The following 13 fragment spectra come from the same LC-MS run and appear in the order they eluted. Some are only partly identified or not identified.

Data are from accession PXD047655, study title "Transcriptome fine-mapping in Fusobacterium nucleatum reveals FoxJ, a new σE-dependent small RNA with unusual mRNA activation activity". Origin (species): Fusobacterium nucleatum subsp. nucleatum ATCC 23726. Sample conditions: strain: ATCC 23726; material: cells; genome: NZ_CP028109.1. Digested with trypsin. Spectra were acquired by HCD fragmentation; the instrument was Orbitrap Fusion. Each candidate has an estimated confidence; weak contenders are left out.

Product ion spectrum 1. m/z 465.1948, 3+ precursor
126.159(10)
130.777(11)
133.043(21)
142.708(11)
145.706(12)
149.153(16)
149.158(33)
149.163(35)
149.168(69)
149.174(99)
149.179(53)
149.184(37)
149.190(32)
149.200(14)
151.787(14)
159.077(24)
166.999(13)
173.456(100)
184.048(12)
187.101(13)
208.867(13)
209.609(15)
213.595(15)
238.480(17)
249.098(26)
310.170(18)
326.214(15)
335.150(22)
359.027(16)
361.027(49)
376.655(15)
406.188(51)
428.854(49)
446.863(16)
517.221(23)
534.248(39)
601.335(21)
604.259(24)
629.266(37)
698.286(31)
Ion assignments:
- y(2), 335.15
- y(3), 406.19
- y(4), 534.25
- y(10)^2, 604.26
- b(6), 629.27
- y(4)-NH3, 517.22
- a(2), 159.08
- Imm-C(cam), 133.04
Assignment: DANRGDC[+57.0215]AQAC[+57.0215]R, 90%
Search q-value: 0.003; Source protein: Peptidase, U32 family (yegQ, D5RCV1); Protein's organism: Fusobacterium nucleatum

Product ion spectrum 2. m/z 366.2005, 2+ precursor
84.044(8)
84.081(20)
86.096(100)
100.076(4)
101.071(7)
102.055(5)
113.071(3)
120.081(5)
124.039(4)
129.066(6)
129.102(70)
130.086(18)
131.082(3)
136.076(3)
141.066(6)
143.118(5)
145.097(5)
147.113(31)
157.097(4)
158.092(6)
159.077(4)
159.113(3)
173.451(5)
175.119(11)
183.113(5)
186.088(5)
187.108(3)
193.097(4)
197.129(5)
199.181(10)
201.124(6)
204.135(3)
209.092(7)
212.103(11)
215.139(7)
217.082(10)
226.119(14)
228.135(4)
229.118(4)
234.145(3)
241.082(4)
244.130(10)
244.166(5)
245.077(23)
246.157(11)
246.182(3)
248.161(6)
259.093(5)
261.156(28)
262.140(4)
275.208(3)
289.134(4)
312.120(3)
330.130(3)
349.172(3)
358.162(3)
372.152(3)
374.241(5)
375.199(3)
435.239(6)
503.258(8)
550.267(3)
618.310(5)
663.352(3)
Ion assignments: no assignments
Assignment: not identified

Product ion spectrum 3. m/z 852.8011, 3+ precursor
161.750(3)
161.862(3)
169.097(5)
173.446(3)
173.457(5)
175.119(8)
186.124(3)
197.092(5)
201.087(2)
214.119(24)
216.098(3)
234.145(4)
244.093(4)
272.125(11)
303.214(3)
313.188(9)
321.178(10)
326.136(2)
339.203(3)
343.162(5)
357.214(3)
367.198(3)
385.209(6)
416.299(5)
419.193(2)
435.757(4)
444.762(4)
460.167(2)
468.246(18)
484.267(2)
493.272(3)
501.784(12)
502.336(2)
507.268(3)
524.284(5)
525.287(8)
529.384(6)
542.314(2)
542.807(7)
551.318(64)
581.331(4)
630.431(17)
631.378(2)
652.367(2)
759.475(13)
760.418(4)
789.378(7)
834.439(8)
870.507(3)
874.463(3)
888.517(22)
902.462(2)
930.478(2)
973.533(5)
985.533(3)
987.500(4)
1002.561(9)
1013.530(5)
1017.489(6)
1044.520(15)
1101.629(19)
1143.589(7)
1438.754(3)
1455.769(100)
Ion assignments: no assignments
Assignment: not identified

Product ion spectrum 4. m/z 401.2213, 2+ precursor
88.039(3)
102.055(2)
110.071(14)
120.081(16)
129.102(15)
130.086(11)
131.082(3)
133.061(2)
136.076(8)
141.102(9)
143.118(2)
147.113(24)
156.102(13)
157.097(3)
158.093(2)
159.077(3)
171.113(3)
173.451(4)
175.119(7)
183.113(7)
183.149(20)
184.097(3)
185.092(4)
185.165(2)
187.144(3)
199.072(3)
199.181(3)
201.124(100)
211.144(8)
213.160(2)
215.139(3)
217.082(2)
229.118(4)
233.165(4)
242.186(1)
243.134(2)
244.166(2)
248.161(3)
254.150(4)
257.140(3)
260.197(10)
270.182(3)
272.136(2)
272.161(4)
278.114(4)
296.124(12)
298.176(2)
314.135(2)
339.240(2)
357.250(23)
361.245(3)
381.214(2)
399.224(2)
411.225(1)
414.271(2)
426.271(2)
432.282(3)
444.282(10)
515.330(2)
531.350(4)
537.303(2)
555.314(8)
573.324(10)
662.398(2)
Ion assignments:
- y(1), 147.11
- y(2), 260.20
- y(3), 357.25
- y(4), 444.28
- y(5), 573.32
- b(2), 229.12
- y(1)-H2O, 129.10
- y(1)-NH3, 130.09
- y(2)-H2O, 242.19
- y(3)-H2O, 339.24
- y(4)-H2O, 426.27
- y(5)-H2O, 555.31
- a(1), 88.04
- a(2), 201.12
- internal-SP-CO, 157.10
- internal-PI-CO, 183.15
- internal-SP, 185.09
- internal-ES-H2O, 199.07
- internal-PI, 211.14
- internal-IE-CO, 215.14
- internal-ES, 217.08
- internal-IE, 243.13
- internal-ESP-H2O, 296.12
- internal-SPI, 298.18
- internal-ESP, 314.14
- Imm-E, 102.06
Assignment: DIESPIK, 90%
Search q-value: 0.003; Source protein: Glycosyltransferase, group 1 family protein (HMPREF0397_1952, D5RFG7); Protein's organism: Fusobacterium nucleatum

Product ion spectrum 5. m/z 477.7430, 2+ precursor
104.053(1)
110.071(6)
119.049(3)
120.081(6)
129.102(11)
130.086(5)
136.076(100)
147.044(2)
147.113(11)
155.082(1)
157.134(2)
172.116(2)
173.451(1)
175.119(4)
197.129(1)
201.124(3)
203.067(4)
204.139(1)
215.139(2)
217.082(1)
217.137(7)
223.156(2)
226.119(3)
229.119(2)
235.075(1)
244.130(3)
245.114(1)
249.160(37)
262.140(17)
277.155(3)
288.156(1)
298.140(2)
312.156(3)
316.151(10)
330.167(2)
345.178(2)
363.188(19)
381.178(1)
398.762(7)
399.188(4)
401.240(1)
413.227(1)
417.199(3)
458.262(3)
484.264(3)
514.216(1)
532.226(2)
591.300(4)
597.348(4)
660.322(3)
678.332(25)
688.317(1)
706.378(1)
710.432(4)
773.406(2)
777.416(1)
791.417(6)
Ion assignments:
- y(1), 147.11
- y(2), 262.14
- y(3), 363.19
- y(5), 591.30
- y(6), 678.33
- y(7), 791.42
- b(2), 277.16
- y(1)-H2O, 129.10
- y(1)-NH3, 130.09
- y(2)-H2O, 244.13
- y(2)-NH3, 245.11
- y(3)-H2O, 345.18
- y(4)-H2O, 458.26
- y(6)-H2O, 660.32
- y(7)-H2O, 773.41
- a(2), 249.16
- internal-LT-H2O, 197.13
- internal-LS, 201.12
- internal-SD, 203.07
- internal-LT, 215.14
- internal-TD, 217.08
- internal-DL, 229.12
- internal-LSD-H2O, 298.14
- internal-DLT-H2O, 312.16
- internal-LSD, 316.15
- internal-DLT, 330.17
- internal-SDLT, 417.20
- Imm-Y, 136.08
Assignment: YLSDLTDK, 95%
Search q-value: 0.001; Source protein: DegT/DnrJ/EryC1/StrS aminotransferase family protein (HMPREF0397_1958, D5RFH3); Protein's organism: Fusobacterium nucleatum
Probable co-eluting peptide: MIILAHTR [z=2] - y(1) 175.12, y(3) 413.23, y(4) 484.26, y(5) 597.35, y(6) 710.43

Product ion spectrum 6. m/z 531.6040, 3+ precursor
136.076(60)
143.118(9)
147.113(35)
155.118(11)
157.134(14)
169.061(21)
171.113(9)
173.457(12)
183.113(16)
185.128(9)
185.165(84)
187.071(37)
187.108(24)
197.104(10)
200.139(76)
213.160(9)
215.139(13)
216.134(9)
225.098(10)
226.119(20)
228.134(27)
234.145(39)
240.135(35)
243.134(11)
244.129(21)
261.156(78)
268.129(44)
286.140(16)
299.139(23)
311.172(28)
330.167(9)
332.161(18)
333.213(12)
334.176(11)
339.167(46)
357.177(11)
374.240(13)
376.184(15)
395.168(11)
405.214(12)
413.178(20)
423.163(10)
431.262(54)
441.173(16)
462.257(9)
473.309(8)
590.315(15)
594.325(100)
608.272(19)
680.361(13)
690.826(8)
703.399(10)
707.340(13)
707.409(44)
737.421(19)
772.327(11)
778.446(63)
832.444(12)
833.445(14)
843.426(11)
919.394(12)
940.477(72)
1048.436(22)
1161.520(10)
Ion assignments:
- y(1), 147.11
- y(2), 234.15
- y(3), 333.21
- y(4), 462.26
- y(6), 680.36
- y(7), 843.43
- y(8), 940.48
- y(12)^2, 690.83
- b(2), 213.16
- y(2)-H2O, 216.13
- a(2), 185.17
- internal-IDT, 330.17
- internal-PYA, 332.16
- internal-FEV, 376.18
- internal-DTSH, 441.17
- internal-PYAFE, 608.27
- internal-PYAFEV, 707.34
- Imm-Y, 136.08
Assignment: VIDTSHPYAFEVSK, 50%; or IVDTSHPYAFEVSK, 50%
More than one sequence is compatible with the scan.
Probable co-eluting peptide: EGVALYGINK [z=2] - b(2) 187.07, y(2) 261.16, b(3) 286.14, b(4) 357.18, y(3) 374.24, y(4) 431.26, y(5) 594.33, y(6) 707.41, y(7) 778.45

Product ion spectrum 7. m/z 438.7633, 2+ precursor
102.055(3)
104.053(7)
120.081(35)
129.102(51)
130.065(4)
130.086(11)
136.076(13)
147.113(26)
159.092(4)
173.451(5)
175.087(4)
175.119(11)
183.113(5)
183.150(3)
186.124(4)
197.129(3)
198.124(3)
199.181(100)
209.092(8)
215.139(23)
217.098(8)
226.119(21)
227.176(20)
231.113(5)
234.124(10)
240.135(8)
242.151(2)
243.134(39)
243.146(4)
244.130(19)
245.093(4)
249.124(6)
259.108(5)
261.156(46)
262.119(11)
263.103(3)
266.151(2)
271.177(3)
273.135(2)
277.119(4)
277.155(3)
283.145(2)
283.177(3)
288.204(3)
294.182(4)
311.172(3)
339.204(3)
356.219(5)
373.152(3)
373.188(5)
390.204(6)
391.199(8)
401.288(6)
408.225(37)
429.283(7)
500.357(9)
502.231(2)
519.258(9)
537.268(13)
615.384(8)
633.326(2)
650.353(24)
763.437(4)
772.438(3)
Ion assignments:
- y(1), 147.11
- y(2), 261.16
- y(3), 408.23
- y(4), 537.27
- y(5), 650.35
- y(6), 763.44
- b(2), 227.18
- y(1)-H2O, 129.10
- y(1)-NH3, 130.09
- y(2)-H2O, 243.15
- y(2)-NH3, 244.13
- y(3)-NH3, 391.20
- y(4)-H2O, 519.26
- y(5)-NH3, 633.33
- a(2), 199.18
- internal-LE-CO, 215.14
- internal-FN-CO, 234.12
- internal-LE, 243.13
- internal-EF-CO, 249.12
- internal-EF-H2O, 259.11
- internal-FN, 262.12
- internal-EF, 277.12
- internal-ILE, 356.22
- internal-LEF, 390.20
- Imm-E, 102.06
- Imm-F, 120.08
Assignment: LILEFNK, 90%
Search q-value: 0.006; Source protein: Recombination protein RecR (recR, Q8RG96); Protein's organism: Fusobacterium nucleatum

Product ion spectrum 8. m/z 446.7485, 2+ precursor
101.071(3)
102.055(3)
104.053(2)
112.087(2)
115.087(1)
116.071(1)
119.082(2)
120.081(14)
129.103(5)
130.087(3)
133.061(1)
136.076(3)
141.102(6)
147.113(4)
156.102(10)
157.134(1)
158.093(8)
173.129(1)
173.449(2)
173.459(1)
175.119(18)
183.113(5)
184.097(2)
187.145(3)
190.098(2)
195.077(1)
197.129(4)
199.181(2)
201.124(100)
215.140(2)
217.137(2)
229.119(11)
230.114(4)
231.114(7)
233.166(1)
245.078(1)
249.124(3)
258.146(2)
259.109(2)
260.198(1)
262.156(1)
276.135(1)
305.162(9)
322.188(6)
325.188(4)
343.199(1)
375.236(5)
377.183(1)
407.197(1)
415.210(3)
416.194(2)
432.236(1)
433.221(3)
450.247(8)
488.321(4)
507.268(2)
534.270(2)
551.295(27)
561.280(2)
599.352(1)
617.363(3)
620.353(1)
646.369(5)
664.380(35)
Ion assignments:
- y(1), 175.12
- y(2), 322.19
- y(3), 450.25
- y(4), 551.30
- y(5), 664.38
- b(2), 229.12
- y(1)-NH3, 158.09
- y(2)-NH3, 305.16
- y(3)-H2O, 432.24
- y(3)-NH3, 433.22
- y(4)-NH3, 534.27
- y(5)-H2O, 646.37
- a(2), 201.12
- internal-LT-CO, 187.15
- internal-LT-H2O, 197.13
- internal-LT, 215.14
- internal-TQ, 230.11
- internal-QF, 276.14
- internal-LTQ-H2O, 325.19
- internal-LTQ, 343.20
- internal-TQF, 377.18
- Imm-Q, 101.07
- Imm-R-NH3, 112.09
- Imm-F, 120.08
Assignment: DILTQFR, 85%
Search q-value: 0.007; Source protein: ATPase (HMPREF0397_1994, D5RFK9); Protein's organism: Fusobacterium nucleatum

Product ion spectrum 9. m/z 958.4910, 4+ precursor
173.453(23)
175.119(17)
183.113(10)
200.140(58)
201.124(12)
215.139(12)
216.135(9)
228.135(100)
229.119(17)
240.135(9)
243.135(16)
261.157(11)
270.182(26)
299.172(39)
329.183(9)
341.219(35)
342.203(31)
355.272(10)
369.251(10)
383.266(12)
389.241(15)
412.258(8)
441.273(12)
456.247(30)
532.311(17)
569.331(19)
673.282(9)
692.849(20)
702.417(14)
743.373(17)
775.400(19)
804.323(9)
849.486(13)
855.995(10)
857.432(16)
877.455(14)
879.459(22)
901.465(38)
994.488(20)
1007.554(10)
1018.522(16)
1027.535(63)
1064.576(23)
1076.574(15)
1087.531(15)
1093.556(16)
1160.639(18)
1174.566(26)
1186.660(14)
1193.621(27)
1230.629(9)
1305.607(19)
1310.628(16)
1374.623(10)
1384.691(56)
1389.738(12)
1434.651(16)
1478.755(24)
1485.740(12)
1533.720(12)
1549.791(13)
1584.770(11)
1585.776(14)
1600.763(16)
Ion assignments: no assignments
Assignment: no peptide assigned

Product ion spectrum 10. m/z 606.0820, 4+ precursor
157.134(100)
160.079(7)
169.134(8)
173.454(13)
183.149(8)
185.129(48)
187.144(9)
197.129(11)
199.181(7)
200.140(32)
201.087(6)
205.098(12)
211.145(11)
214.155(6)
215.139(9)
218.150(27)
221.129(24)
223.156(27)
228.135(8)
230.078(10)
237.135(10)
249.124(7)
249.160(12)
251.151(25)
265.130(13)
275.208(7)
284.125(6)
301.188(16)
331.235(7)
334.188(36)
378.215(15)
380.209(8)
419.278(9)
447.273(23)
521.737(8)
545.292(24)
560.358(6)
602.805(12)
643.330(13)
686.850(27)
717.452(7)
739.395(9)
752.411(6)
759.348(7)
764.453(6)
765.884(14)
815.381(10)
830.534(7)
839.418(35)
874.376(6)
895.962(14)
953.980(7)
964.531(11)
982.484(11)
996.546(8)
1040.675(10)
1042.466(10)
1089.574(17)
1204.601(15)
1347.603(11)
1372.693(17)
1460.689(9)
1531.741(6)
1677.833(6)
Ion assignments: no assignments
Assignment: no peptide assigned

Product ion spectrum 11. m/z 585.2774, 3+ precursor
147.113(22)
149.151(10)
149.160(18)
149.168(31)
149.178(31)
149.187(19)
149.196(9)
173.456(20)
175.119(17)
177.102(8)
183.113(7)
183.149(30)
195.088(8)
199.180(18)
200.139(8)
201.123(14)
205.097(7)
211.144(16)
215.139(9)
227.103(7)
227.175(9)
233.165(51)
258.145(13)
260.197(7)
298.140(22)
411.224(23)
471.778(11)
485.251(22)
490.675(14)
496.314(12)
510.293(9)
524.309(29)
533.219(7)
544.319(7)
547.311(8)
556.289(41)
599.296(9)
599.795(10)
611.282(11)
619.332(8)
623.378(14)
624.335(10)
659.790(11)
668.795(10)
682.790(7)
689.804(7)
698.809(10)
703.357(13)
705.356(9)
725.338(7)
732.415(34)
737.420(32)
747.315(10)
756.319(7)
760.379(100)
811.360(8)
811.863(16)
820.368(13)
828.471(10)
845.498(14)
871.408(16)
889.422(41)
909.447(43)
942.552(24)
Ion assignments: no assignments
Assignment: not identified

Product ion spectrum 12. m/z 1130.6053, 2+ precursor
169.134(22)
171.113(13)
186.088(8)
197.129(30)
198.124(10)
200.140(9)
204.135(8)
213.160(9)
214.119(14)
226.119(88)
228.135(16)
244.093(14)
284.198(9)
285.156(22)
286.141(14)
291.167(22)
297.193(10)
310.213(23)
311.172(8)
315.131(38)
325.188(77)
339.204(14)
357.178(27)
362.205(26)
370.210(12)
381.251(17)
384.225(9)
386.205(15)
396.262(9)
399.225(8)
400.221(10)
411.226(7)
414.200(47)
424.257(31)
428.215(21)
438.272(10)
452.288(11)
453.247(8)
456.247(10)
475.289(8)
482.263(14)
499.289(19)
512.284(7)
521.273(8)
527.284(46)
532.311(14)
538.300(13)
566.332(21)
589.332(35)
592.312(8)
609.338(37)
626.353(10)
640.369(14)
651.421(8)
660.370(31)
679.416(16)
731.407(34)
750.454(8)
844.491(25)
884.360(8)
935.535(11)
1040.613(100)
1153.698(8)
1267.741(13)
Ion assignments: no assignments
Assignment: unknown

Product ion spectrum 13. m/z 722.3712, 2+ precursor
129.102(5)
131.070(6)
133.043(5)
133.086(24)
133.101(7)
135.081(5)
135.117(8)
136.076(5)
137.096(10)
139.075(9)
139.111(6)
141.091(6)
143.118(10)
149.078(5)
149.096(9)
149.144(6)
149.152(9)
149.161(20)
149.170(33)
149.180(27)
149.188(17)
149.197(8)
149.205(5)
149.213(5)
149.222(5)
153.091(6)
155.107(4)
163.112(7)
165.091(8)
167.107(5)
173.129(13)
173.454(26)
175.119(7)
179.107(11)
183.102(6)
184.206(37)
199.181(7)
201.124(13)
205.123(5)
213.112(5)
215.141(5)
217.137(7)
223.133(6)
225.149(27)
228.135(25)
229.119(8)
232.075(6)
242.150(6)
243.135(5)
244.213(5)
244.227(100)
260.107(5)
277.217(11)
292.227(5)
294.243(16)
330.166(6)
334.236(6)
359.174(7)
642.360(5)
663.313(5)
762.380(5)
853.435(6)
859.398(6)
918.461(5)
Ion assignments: no assignments
Assignment: unknown